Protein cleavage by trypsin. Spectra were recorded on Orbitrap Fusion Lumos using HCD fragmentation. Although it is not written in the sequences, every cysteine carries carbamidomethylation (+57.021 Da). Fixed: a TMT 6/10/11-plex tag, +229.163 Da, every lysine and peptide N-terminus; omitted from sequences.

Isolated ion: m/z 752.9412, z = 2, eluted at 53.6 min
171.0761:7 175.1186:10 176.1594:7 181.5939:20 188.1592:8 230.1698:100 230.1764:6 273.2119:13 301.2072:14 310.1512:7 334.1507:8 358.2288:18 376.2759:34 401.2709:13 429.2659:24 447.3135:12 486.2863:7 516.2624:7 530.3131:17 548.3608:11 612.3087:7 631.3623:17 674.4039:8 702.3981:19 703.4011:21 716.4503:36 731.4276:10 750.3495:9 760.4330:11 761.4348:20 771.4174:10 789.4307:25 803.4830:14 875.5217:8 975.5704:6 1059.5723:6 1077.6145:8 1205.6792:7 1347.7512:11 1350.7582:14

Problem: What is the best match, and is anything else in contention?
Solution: AGATTASPATAK (very strong, 99%)

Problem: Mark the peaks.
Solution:
230.17 → cleaved tag
716.45 → y5
376.28 → y1
789.43 → b7
429.27 → b3
761.43 → a7
702.40 → b6
358.23 → b2
530.31 → b4
631.36 → b5
301.21 → b1
803.48 → y6
401.27 → a3
273.21 → a1
447.31 → y2
548.36 → y3
771.42 → b7-H2O
674.40 → a6
975.57 → y8

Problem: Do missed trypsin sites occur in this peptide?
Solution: No.